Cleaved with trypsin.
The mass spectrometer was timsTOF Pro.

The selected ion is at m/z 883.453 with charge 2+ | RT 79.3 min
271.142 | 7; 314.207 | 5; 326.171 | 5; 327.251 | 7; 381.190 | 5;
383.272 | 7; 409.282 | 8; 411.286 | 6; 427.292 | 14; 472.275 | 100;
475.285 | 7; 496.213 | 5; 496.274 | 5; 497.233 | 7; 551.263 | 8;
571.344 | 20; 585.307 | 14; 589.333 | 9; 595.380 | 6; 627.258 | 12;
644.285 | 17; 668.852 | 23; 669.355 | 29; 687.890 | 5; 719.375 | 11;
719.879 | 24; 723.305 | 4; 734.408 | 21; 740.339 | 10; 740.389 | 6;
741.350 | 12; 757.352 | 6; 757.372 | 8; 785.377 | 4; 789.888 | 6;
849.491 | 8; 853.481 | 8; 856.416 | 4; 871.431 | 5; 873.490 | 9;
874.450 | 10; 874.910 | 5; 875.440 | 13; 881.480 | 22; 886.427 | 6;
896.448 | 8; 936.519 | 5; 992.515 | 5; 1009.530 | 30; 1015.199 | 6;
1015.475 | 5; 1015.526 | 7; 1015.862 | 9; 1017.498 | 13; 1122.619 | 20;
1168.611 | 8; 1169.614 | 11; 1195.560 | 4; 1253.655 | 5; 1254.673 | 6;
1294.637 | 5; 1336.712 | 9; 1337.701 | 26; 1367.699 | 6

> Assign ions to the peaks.
  472.275 y4
  571.344 y5
  734.408 y6
  881.480 y7
  1009.530 y8
  1122.619 y9
  1253.655 y10
  1367.699 y11
  271.142 b3
  644.285 b6
  757.372 b7
  1195.560 b10
  1294.637 b11
  992.515 y8-17
  496.274 y8-18^2+
  381.190 b4-18
  496.213 b5-17
  627.258 b6-17
  740.339 b7-17
  1015.475 b9-17
  874.450 p-18^2+
  326.171 VPE internal

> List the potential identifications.
NGVQNMLQFYVPEVK
Assignment confidence: very strong

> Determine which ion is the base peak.
That peak, m/z 472.275, is y4: the last 4 residues (PEVK), charge 1+.